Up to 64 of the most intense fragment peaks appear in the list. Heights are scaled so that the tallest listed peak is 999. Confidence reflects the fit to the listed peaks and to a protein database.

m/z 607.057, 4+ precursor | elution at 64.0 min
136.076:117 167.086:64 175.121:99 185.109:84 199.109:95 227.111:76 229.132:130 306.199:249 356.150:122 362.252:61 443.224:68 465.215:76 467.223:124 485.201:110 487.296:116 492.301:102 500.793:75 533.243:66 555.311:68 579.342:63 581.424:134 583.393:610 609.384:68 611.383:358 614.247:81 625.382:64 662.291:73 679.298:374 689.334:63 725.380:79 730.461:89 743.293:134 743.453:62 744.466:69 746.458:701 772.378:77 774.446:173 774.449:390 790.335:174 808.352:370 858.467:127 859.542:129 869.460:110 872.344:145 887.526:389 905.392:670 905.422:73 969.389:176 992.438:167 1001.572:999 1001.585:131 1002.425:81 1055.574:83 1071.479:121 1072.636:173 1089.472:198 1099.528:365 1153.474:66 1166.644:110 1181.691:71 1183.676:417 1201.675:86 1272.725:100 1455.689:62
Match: (+144.10)-K(+144.10)GHYLNVTAPSPEEM(+15.99)YER
Match probability: 99%
Elemental formula: C101[13C]6H165N27[15N]2O33S
Theoretical neutral mass: 2424.1987 Da
Observed mass: 2424.199 Da
Order not fixed by the main ion series: K1-H3, V7-T8, P10-S11, E14-M15, Y16-E17
Annotation: 136.076 (immonium Y) | 175.121 (y1) | 306.199 (b3++) | 467.223 (y3) | 485.201 (y7++) | 583.393 (a3) | 611.383 (b3) | 679.298 (y5-CH4SO) | 743.293 (y5) | 774.449 (b4) | 872.344 (y6) | 887.526 (b5) | 905.392 (y7-CH4SO) | 969.389 (y7) | 1001.572 (b6) | 1153.474 (y9) | 1183.676 (b8-H2O) | 1201.675 (b8) | 1272.725 (b9)

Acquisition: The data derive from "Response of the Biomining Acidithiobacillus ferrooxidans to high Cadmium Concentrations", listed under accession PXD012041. Species of origin: Acidithiobacillus ferrooxidans ATCC 53993. Sample details: strain: ATCC 53993; material: cells; itraq mix: control (114), adapted to 100 mM CdSO4 (115), 60 min shock in 75 mM CdSO4 (116). Peptides were produced with trypsin as the protease. Run on TripleTOF 5600.